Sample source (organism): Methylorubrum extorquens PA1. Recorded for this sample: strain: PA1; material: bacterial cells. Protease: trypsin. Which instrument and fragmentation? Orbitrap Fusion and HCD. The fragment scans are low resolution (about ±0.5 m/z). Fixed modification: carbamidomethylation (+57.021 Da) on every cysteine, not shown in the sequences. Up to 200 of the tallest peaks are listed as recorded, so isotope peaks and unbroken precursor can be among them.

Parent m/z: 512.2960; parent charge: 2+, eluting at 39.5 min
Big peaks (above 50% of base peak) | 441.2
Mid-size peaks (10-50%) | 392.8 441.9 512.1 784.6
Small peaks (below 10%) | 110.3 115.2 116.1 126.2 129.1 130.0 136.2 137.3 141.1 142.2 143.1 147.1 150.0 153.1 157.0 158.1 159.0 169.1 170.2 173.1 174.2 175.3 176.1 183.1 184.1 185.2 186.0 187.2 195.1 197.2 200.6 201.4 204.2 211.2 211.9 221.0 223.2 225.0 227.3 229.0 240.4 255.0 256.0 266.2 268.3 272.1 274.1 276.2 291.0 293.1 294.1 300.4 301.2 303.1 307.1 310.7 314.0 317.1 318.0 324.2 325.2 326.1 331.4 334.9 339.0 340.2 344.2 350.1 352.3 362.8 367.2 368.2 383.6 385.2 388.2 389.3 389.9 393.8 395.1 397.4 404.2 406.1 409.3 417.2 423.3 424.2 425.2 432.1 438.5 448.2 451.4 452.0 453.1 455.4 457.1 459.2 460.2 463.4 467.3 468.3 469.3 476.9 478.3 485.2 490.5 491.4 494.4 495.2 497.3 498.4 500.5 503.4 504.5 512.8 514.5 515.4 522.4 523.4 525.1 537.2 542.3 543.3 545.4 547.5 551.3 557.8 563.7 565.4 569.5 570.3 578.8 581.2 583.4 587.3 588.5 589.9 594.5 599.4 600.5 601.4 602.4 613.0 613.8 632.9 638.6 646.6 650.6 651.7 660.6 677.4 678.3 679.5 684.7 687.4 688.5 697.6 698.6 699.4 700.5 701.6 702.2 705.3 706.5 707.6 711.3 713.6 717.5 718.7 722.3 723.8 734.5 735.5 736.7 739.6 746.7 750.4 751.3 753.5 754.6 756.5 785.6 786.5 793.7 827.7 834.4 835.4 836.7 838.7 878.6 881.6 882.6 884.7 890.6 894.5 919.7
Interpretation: AAPPVEAALGK (0.99)
Modified residues: none
Elemental formula: C46H78N12O14
Precursor mass error: +1.4 ppm
Share of listed intensity explained: 56%
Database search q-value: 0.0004
Precursor neutral mass: 1022.577 Da
Residues whose order the peaks leave open: V5-E6, A7-L9
Interpreted peaks:
y1	147.1
y2	204.2
y7	687.4
y8	784.6
y8²⁺	392.8
y9	881.6
y9²⁺	441.2
b2	143.1
b6	565.4
y1-H2O	129.1
a2	115.2
y7 13C	688.5
y8 13C	785.6
y9 13C	882.6